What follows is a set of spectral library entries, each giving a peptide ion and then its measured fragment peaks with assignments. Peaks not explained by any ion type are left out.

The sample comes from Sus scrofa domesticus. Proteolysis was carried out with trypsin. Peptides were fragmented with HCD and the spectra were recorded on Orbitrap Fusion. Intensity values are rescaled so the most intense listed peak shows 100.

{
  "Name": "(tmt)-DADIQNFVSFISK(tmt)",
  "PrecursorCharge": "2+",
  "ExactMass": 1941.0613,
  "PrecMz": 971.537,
  "peak_mz": [531.26, 230.17, 463.31, 376.28, 810.49, 772.40, 886.44, 120.08, 345.20, 1033.51, 644.34, 576.39, 909.56, 963.02, 723.46, 416.23, 1132.58, 1170.68, 1005.52, 1056.62, 962.53, 388.24],
  "relInt": [100, 61, 44, 36, 29, 27, 27, 25, 24, 21, 21, 14, 14, 13, 12, 11, 11, 8, 8, 7, 6, 6],
  "annotation": ["b3", "tag ion", "y2", "y1", "y5", "b5", "b6", "F immonium", "b1", "b7", "b4", "y3", "y6", "p-NH3²⁺", "y4", "b2", "b8", "y8", "a7", "y7", "p-H2O²⁺", "a2"]
}
Chance of being right: 0.99

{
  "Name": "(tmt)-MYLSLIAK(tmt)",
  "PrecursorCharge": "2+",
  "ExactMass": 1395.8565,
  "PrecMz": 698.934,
  "peak_mz": [230.17, 376.28, 447.31, 361.21, 724.39, 524.27, 136.08, 560.40, 637.36, 837.47, 760.51, 950.56, 333.22, 873.60, 819.46, 1036.66],
  "relInt": [100, 54, 24, 19, 18, 17, 16, 12, 12, 11, 10, 8, 7, 7, 6, 6],
  "annotation": ["tag ion", "y1", "y2", "b1", "b4", "b2", "Y immonium", "y3", "b3", "b5", "y5", "b6", "a1", "y6", "b5-H2O", "y7"]
}
Chance of being right: 0.99

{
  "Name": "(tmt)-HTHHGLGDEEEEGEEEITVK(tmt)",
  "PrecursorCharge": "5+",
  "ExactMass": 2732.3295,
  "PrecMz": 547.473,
  "peak_mz": [376.28, 576.39, 542.78, 230.17, 475.34, 102.05, 241.08, 605.33, 607.30, 400.21, 671.82, 110.07, 259.09, 736.34, 187.07, 367.23, 742.39, 468.28, 456.75, 689.47, 316.11, 298.10, 485.26, 371.70, 577.34, 159.08],
  "relInt": [100, 56, 48, 46, 43, 38, 29, 27, 25, 24, 21, 21, 21, 17, 17, 15, 13, 10, 10, 8, 8, 8, 8, 7, 7, 6],
  "annotation": ["y1", "y3", "b8²⁺", "tag ion", "y2", "E immonium", "internal EE-H2O", "b3", "b9²⁺", "b5²⁺", "b10²⁺", "H immonium", "internal EE", "b11²⁺", "internal EG", "b1", "b4", "b2", "b6²⁺", "y4", "internal EEG", "internal EEG-H2O", "b7²⁺", "b4²⁺", "a3", "internal EG-CO"]
}
Chance of being right: 0.99

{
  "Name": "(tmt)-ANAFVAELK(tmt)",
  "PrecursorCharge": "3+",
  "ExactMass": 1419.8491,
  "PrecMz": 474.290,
  "peak_mz": [486.29, 633.36, 376.28, 120.08, 489.36, 415.25, 458.29, 605.36, 689.44, 230.17, 732.42, 618.40, 301.21, 803.46, 173.09, 201.09, 600.39, 102.05, 704.43, 387.26, 273.21, 788.51, 932.50, 143.12, 359.25, 171.11, 671.43],
  "relInt": [100, 79, 65, 58, 43, 39, 35, 27, 23, 23, 19, 18, 9, 8, 8, 7, 6, 5, 5, 4, 3, 3, 3, 2, 2, 2, 1],
  "annotation": ["b3", "b4", "y1", "F immonium", "y2", "b2", "a3", "a4", "y4", "tag ion", "b5", "y3", "b1", "b6", "internal AE-CO", "internal AE", "y3-H2O", "E immonium", "a5", "a2", "a1", "y5", "b7", "internal VA-CO", "y1-NH3", "internal VA", "y4-H2O"]
}
Chance of being right: 0.99